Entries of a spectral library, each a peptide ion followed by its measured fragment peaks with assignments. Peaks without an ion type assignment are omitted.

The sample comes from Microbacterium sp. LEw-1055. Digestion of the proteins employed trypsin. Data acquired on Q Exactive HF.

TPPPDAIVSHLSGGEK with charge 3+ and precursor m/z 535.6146
129.102[51] "y1-H2O",
130.086[19] "y1-NH3",
147.112[25] "y1",
171.112[100] "a2",
199.107[32] "b2",
213.086[39] "internal PD",
284.123[41] "internal PDA",
390.193[9] "y4",
477.228[31] "y5",
590.313[15] "y6",
727.369[12] "y7",
814.401[14] "y8",
913.470[16] "y9"
Certainty: very strong